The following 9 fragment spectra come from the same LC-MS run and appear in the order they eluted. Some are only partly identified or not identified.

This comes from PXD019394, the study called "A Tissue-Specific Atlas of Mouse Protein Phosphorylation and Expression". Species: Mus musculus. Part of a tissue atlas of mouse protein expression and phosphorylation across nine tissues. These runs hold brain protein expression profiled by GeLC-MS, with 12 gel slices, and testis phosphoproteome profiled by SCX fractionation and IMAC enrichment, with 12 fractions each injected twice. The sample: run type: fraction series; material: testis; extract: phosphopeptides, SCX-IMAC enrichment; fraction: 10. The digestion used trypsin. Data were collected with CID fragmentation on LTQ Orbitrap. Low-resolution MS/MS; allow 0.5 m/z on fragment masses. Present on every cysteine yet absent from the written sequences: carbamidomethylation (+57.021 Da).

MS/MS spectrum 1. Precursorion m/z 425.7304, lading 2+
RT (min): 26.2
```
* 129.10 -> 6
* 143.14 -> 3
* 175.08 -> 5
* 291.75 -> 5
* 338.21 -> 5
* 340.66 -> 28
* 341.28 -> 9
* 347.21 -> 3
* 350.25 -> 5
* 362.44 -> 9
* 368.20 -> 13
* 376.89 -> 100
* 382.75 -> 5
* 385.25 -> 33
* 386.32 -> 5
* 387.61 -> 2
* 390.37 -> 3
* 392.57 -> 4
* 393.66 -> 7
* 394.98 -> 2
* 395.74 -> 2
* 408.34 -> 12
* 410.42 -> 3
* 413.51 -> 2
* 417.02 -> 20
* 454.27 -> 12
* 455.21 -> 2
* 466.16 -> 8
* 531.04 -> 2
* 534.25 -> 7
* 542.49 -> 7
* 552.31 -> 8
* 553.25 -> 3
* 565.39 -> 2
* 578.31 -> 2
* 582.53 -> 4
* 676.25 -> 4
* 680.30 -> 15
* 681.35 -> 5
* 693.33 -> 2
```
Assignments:
175.08 y1 +R
385.25 y3 +PL
552.31 y4 +S(ph)
680.30 y5 +K
340.66 y5^2
466.16 b4
676.25 b6 +PL
454.27 y4-98
534.25 y4-18
291.75 y5-98^2
578.31 b6-98
143.14 a2
368.20 b4-98 or y3-17
376.89 precursor-98^2
417.02 precursor-18^2
386.32 y3+i
455.21 y4-98+i
553.25 y4+i
681.35 y5+i
Top hit: GIKS(ph)PLR [0.75]
Observed mass: 849.446 Da

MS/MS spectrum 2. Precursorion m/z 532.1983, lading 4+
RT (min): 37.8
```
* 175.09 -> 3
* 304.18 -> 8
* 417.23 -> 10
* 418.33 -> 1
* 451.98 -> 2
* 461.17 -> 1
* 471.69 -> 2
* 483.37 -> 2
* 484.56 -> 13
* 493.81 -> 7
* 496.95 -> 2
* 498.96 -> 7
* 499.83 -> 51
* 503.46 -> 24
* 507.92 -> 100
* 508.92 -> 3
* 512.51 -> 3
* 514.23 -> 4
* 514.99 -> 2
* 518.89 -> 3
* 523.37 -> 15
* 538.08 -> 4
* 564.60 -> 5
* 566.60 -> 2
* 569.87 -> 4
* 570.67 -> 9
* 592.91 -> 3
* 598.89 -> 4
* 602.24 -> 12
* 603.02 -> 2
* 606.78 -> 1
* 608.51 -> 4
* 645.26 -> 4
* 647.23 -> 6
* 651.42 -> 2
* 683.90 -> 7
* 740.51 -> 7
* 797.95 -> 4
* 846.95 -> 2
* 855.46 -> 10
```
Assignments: -
Top hit: none found
Observed mass: 2124.764 Da

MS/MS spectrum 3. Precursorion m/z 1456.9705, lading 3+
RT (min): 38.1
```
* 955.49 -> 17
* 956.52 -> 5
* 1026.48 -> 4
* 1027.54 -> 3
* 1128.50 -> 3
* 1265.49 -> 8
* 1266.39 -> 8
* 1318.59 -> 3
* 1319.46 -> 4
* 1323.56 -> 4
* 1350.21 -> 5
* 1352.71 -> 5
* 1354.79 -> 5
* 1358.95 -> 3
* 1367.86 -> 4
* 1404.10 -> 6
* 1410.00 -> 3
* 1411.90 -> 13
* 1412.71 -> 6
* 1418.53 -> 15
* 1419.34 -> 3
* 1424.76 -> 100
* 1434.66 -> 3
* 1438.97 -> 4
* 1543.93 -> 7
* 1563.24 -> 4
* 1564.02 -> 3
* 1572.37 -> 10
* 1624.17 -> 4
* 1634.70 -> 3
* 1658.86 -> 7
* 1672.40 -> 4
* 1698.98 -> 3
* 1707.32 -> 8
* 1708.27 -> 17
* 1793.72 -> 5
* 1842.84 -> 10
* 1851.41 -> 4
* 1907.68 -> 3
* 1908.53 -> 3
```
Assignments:
955.49 y9
1026.48 y10 +A
1352.71 y14
1634.70 y17 +ANP
1572.37 y30^2
1318.59 b22^2
1672.40 b30^2
1128.50 b10-98
1354.79 b24-98^2
1411.90 b25-98^2
1658.86 b31-98^2
1707.32 b32-98^2
1424.76 precursor-98^3
956.52 y9+i
1027.54 y10+i
Top hit: VKLDDDS(ph)EEDEESRECQESTSSVANPSPAAAPPSVAVEEK [0.25]; alternatively VKLDDDSEEDEESRECQES(ph)TSSVANPSPAAAPPSVAVEEK [0.15]; alternatively VKLDDDSEEDEES(ph)RECQESTSSVANPSPAAAPPSVAVEEK [0.15]; alternatively VKLDDDSEEDEESRECQESTS(ph)SVANPSPAAAPPSVAVEEK [0.15]
Localization is not certain.
Observed mass: 4367.890 Da

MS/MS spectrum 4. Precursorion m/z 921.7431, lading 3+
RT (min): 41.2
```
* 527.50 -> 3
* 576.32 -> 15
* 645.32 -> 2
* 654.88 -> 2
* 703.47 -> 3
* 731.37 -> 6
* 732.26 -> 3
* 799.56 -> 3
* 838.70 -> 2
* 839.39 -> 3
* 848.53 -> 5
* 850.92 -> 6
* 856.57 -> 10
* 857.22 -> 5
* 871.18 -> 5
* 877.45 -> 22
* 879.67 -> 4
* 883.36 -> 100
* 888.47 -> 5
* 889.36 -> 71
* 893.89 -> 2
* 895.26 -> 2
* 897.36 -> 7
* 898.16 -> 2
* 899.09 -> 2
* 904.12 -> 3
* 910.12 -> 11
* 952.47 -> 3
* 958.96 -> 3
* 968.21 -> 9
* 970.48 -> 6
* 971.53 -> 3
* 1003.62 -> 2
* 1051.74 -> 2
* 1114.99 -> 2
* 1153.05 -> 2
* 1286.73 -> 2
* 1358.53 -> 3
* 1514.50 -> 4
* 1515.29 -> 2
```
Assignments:
731.37 y6
576.32 y9^2 +PRS(ph)
703.47 y11^2 +SS(ph)
897.36 y15^2
970.48 b9
1358.53 b13
1114.99 b20^2
848.53 y15-98^2
888.47 y15-18^2
952.47 b9-18
968.21 b18-98^2
889.36 precursor-98^3
732.26 y6+i
971.53 b9+i
Top hit: RADANLLTDTGTESS(ph)PRS(ph)PVCSLR [0.70]; alternatively RADANLLTDTGTES(ph)SPRS(ph)PVCSLR [0.10]
Localization is not certain.
Observed mass: 2762.207 Da

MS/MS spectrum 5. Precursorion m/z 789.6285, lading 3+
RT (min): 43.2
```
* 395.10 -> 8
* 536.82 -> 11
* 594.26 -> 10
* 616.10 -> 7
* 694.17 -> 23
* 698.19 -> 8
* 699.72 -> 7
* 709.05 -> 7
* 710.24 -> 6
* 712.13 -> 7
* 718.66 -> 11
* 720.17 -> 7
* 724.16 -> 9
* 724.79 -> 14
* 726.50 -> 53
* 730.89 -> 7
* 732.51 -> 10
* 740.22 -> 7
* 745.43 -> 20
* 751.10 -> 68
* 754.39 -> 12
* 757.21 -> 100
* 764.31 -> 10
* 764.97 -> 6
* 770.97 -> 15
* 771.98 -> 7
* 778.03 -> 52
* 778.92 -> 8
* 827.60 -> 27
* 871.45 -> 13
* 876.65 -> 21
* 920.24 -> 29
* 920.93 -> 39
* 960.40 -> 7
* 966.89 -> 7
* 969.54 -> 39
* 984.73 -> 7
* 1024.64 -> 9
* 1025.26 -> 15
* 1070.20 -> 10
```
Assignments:
395.10 y7^2
536.82 y10^2 +ALV
594.26 y11^2 +D
876.65 y15^2
969.54 y16^2 +W
770.97 y19^3 +DQE
616.10 b5
740.22 b12^2
871.45 y8-17
827.60 y15-98^2
960.40 y16-18^2
699.72 y18-98^3
732.51 y6 or y18^3
757.21 precursor-98^3
Top hit: GDQEWS(ph)S(ph)ETDALVGHHQSHS [0.40]; alternatively GDQEWS(ph)SET(ph)DALVGHHQSHS [0.10]; alternatively GDQEWSS(ph)ET(ph)DALVGHHQSHS [0.10]; alternatively GDQEWSSET(ph)DALVGHHQS(ph)HS [0.10]
Localization is not certain.
Observed mass: 2365.864 Da

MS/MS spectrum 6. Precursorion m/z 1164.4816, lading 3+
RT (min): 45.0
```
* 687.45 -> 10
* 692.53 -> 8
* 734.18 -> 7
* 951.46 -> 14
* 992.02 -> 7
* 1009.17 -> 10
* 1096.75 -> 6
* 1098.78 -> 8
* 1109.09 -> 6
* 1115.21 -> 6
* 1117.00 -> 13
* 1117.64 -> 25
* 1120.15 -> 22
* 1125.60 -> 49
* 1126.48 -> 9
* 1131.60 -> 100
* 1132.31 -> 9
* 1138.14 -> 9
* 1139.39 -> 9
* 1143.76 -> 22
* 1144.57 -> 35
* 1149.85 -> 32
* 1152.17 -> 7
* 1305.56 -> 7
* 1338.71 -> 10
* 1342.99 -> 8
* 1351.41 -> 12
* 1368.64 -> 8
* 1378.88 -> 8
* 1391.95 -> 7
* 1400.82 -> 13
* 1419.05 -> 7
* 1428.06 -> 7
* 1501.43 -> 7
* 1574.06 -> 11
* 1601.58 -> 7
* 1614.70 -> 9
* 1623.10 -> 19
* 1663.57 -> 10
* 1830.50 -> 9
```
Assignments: -
Top hit: unknown
Observed mass: 3490.423 Da

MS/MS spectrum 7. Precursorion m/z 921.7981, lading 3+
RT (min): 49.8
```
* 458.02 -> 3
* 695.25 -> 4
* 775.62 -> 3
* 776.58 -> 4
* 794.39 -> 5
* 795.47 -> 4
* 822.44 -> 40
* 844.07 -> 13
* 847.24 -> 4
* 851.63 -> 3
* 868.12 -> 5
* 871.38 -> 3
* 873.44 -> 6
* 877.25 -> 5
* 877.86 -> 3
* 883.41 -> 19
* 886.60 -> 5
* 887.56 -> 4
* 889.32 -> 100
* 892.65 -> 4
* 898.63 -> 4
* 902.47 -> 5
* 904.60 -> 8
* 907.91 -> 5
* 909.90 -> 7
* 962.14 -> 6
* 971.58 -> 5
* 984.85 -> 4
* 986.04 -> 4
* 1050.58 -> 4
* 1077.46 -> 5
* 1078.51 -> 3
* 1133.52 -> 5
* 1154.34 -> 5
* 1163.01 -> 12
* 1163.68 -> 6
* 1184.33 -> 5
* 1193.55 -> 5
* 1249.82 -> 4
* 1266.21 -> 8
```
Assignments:
822.44 y7
844.07 y14^2
1050.58 y18^2
1163.01 y20^2 +PQ
1077.46 b10
1133.52 b20^2
695.25 b7-98
794.39 b8-98
889.32 precursor-98^3
1078.51 b10+i
Top hit: LSAS(ph)PQEVGKPYLESFQPNLHITK [0.65]; alternatively LS(ph)ASPQEVGKPYLESFQPNLHITK [0.25]
Localization is not certain.
Protein match: Reticulon-4 (Rtn4, Q99P72)
Observed mass: 2762.372 Da

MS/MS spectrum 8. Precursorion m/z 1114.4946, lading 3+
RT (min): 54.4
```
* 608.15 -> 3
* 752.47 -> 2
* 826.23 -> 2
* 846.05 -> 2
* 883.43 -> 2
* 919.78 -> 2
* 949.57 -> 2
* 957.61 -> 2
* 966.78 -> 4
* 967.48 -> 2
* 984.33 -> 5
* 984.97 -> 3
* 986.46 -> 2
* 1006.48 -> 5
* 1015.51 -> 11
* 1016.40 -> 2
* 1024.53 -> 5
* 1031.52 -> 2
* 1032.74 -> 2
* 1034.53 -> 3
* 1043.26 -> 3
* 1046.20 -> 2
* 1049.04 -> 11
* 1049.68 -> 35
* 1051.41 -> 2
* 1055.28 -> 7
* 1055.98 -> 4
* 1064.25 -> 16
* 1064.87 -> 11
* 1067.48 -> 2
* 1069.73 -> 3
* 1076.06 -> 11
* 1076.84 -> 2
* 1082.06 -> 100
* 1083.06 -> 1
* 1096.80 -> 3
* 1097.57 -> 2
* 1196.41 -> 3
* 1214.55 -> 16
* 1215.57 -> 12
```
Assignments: -
Top hit: no confident match
Observed mass: 3340.462 Da

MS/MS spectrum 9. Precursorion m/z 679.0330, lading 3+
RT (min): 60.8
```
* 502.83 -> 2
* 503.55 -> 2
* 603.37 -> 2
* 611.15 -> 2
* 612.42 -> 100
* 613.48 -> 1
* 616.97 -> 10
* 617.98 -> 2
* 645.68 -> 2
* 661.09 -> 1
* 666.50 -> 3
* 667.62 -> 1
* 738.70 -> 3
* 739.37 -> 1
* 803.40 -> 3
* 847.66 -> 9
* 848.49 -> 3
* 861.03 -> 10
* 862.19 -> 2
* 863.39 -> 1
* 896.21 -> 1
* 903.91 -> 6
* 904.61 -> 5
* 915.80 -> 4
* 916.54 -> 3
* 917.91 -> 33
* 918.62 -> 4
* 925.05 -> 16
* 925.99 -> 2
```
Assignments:
916.54 y8
917.91 y16^2
502.83 b9^2
Top hit: LSPISVLFFDNSDNVVLR [0.60]
Observed mass: 2034.077 Da